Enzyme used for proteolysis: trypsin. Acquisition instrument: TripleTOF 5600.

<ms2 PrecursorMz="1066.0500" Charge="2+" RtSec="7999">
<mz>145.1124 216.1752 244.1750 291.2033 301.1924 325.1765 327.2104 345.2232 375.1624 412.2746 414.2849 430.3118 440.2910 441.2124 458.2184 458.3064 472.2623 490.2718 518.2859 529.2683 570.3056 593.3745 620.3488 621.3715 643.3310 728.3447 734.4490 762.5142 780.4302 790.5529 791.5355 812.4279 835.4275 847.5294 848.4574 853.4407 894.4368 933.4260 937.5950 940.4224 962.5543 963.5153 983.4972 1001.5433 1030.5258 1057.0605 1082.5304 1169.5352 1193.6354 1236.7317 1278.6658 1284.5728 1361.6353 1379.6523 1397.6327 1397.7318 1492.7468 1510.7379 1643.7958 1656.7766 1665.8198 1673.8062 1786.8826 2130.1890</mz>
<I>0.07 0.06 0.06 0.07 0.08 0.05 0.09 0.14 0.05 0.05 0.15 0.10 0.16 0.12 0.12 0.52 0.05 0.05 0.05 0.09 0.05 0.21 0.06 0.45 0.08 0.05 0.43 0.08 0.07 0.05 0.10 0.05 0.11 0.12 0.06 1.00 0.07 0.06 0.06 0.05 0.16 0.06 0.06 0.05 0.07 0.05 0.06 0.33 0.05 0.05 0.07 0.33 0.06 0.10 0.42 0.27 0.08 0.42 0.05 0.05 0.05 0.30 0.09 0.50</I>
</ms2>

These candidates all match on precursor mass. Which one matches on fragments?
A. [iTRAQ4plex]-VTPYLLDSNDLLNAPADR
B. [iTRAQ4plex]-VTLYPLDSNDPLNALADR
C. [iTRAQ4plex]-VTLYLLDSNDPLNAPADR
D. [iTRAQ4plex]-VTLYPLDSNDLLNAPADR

Option: C; peptide: [iTRAQ4plex]-VTLYLLDSNDPLNAPADR. Compare the matched b and y ions: 4 for A, 7 for B, 16 for C and 8 for D.

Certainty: secure, 99%
Peak annotations:
ion	m/z
b1	244.1750
b2-H2O	327.2104
b2	345.2232
a3	430.3118
b3-H2O	440.2910
y4-NH3	441.2124
b3	458.3064
y5	529.2683
a4	593.3745
b4	621.3715
b5	734.4490
y8-H2O	835.4275
b6	847.5294
y8	853.4407
b7	962.5543
p-H2O++	1057.0605
y10	1082.5304
y11	1169.5352
b10	1278.6658
y12	1284.5728
y13-H2O	1379.6523
y13	1397.6327
y14-H2O	1492.7468
y14	1510.7379
y15-NH3	1656.7766
y15	1673.8062
y16	1786.8826